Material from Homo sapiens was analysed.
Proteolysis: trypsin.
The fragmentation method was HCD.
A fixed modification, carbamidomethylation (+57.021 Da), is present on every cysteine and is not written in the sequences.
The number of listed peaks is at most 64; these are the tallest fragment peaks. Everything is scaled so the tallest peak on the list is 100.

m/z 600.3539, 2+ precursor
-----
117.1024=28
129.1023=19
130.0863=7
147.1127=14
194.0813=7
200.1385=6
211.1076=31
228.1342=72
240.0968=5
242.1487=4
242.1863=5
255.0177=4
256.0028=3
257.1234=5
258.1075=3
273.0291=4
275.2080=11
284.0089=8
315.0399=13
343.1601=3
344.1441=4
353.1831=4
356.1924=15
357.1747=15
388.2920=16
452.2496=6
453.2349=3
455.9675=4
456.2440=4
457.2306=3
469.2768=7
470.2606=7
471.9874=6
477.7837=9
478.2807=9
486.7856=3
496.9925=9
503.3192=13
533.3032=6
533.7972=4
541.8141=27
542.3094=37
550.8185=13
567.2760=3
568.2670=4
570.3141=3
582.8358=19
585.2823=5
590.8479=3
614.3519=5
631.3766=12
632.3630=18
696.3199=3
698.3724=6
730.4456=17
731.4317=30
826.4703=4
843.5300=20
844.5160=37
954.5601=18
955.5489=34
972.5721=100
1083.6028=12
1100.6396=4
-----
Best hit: VQQLVQ[Deamidated]DLKK, 65%; or VQQ[Deamidated]LVQDLKK, 35%
Positional isomers that this scan does not fully resolve.
Protein: C-type lectin domain family 10 member A (CLEC10A, Q8IUN9)
Residues: 153-162
Observed mass: 1198.693 Da
Peaks accounted for, assuming the first:
ion	m/z
y1	147.11
y2	275.21
y3	388.29
y4	503.32
y5	632.36
y6	731.43
y7	844.52
y8	972.57
y8++	486.79
y9	1100.64
y9++	550.82
b2	228.13
b3	356.19
b4	469.28
y1-H2O	129.10
y1-NH3	130.09
y5-H2O	614.35
y8-H2O	954.56
y8-NH3	955.55
y8-H2O++	477.78
y8-NH3++	478.28
y9-NH3	1083.60
y9-H2O++	541.81
y9-NH3++	542.31
b2-NH3	211.11
b4-NH3	452.25
a2	200.14
internal-QL	242.15
internal-LK	242.19
internal-QQ	257.12
internal-VQ[Deamidated]D	344.14
internal-LVQ[Deamidated]D	457.23
internal-QLVQ[Deamidated]	470.26